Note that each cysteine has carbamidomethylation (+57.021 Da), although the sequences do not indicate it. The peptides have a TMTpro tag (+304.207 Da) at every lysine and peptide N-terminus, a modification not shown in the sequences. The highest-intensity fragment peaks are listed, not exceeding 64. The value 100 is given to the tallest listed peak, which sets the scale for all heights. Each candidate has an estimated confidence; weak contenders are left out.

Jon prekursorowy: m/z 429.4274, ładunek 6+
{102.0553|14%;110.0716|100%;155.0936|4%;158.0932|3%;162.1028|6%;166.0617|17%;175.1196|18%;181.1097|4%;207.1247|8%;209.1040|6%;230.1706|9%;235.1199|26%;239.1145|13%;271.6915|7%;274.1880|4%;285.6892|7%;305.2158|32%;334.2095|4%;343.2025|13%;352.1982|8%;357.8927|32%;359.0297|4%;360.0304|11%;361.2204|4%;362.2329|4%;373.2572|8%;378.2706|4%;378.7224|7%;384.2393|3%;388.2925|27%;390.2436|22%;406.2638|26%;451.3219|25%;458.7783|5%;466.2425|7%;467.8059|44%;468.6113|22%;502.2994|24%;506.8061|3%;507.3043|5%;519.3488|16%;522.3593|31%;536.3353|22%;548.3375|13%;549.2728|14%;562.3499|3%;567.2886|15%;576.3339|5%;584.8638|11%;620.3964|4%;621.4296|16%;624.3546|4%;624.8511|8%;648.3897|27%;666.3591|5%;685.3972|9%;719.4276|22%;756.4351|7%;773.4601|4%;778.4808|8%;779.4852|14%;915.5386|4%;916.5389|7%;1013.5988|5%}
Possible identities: {"TLEAHKDPHKEVVR": 0.99}
Modified residues: only the fixed ones | Chemical formula: C96[13C]21H194N26[15N]6O31 | Precursor error: +3.6 ppm | Share of listed intensity explained: 61% | Bonds covered: 11 of 13 | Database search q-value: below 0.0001 | Protein match: CLIP-associating protein 2 (Clasp2, Q8BRT1) | Species: Mus musculus
Peak annotations:
{102.0553|14% (imm E);110.0716|100% (imm H);155.0936|4% (?);158.0932|3% (y1-NH3);162.1028|6% (?);166.0617|17% (?);175.1196|18% (y1);181.1097|4% (int AH-CO);207.1247|8% (int PH-CO);209.1040|6% (int AH);230.1706|9% (?);235.1199|26% (int PH);239.1145|13% (?);271.6915|7% (?);274.1880|4% (y2);285.6892|7% (?);305.2158|32% (whole tag);334.2095|4% (?);343.2025|13% (?);352.1982|8% (?);357.8927|32% (y6+++);359.0297|4% (?);360.0304|11% (?);361.2204|4% (?);362.2329|4% (?);373.2572|8% (y3);378.2706|4% (a1);378.7224|7% (?);384.2393|3% (?);388.2925|27% (?);390.2436|22% (y7+++);406.2638|26% (b1);451.3219|25% (?);458.7783|5% (?);466.2425|7% (?);467.8059|44% (y5++);468.6113|22% (b7+++);502.2994|24% (y4);506.8061|3% (?);507.3043|5% (?);519.3488|16% (b2);522.3593|31% (?);536.3353|22% (y6++);548.3375|13% (int KD);549.2728|14% (?);562.3499|3% (int KE);567.2886|15% (?);576.3339|5% (?);584.8638|11% (y7++);620.3964|4% (a3);621.4296|16% (?);624.3546|4% (?);624.8511|8% (?);648.3897|27% (b3);666.3591|5% (?);685.3972|9% (int HKD);719.4276|22% (b4);756.4351|7% (int AHKD);773.4601|4% (?);778.4808|8% (?);779.4852|14% (?);915.5386|4% (?);916.5389|7% (?);1013.5988|5% (?)}

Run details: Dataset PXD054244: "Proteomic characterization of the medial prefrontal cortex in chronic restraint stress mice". The biological source of the sample is Mus musculus. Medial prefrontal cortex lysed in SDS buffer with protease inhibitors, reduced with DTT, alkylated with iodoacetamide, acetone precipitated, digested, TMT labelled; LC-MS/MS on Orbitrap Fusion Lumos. Sample details: material: medial prefrontal cortex. Enzymatic digestion was performed using trypsin. Acquisition was done on Orbitrap Fusion Lumos.